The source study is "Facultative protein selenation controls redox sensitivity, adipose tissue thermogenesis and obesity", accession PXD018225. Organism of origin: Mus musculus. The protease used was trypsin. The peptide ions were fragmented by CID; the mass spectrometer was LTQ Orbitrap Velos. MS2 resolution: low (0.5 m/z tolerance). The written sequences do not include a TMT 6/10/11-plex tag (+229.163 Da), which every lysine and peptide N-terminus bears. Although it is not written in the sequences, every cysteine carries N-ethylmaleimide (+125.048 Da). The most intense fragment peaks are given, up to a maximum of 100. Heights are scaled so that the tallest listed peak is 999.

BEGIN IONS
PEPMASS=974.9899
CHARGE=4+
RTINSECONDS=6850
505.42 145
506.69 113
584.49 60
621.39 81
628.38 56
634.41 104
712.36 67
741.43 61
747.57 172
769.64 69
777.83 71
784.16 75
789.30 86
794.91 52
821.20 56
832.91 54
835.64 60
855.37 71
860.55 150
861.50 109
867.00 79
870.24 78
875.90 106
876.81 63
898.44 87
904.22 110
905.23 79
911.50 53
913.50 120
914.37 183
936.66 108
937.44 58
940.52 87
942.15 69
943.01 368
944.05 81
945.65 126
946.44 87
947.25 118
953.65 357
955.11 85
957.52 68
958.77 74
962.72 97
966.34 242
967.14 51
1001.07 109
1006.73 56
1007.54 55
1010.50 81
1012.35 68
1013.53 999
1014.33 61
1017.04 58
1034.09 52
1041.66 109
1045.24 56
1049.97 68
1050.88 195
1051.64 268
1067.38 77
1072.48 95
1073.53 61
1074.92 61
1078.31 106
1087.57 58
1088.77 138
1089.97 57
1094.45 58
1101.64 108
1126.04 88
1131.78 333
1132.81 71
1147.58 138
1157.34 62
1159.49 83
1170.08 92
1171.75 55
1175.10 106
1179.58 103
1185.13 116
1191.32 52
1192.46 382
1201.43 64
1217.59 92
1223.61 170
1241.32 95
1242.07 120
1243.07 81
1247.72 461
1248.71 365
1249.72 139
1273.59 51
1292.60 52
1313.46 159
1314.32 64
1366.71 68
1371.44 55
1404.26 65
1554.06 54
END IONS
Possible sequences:
1. DIYYNNMEEICGGEKPYLSPDILEEK, carrying a sodium ion in place of a proton (+21.982 Da) at an undetermined site (0.90)
Fragment ions:
  505.42 y2+
  621.39 b3+
  634.41 y3+
  747.57 y4+
  860.55 y5+
  898.44 b5+
  945.65 y12++
  962.72 y20+++
  1072.48 y7+
  1073.53 y7+ M+1
  1078.31 y15++
  1147.58 y24+++
  1159.49 y8+
  1185.13 y25+++
  1192.46 y16++
  1313.46 y18++ or b17++